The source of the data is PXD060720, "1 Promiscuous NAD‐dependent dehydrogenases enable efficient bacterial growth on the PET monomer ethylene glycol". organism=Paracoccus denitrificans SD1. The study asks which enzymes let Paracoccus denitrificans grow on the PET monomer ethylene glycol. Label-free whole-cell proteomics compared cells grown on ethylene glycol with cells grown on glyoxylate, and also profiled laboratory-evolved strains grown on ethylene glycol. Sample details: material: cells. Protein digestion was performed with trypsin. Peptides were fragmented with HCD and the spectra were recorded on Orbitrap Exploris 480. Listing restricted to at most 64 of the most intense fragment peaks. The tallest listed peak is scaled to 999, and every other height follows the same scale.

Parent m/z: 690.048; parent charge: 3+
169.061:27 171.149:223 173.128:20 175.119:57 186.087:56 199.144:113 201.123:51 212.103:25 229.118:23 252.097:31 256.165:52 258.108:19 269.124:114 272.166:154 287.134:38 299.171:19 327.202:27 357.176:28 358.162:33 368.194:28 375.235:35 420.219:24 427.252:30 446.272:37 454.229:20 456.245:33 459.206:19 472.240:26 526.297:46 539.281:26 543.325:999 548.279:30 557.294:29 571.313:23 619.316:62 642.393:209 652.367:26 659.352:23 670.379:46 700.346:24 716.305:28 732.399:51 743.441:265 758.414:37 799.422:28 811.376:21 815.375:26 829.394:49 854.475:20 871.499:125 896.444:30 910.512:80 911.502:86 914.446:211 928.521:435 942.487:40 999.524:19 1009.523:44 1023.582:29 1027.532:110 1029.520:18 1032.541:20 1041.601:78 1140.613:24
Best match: VVGAETLEDLIGQTVPASIR
Confidence: 99%
Mods: none | Elemental formula: C90H154N24O31 | Theoretical neutral mass: 2067.1212 Da | Share of listed intensity explained: 86% | Backbone bonds with an ion: 17 of 19 | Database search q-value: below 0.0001 | Source protein: Glycine dehydrogenase (decarboxylating) (gcvP, A1B4J2) | Position in protein: 33-52 | Organism: Paracoccus denitrificans | Observed mass: 2067.122 Da
Assigned peaks: a2 (171.149), internal TV-CO (173.128), y1 (175.119), internal GQ (186.087), b2 (199.144), internal TV (201.123), internal DL (229.118), b3 (256.165), internal GAE (258.108), internal GQT-H2O (269.124), y5++ (272.166), internal GQT (287.134), internal IGQ (299.171), b4 (327.202), internal VGAE (357.176), internal LED (358.162), y3 (375.235), y8-H2O++ (427.252), y4 (446.272), b5 (456.245), internal TLED (459.206), y5-NH3 (526.297), b6-H2O (539.281), y5 (543.325), b6 (557.294), y6 (642.393), b7-H2O (652.367), b7 (670.379), y7 (743.441), b8 (799.422), y8-NH3 (854.475), y8 (871.499), b9-H2O (896.444), y9-H2O (910.512), y9-NH3 (911.502), b9 (914.446), y9 (928.521), b10-H2O (1009.523), b10 (1027.532), y10 (1041.601), b11 (1140.613)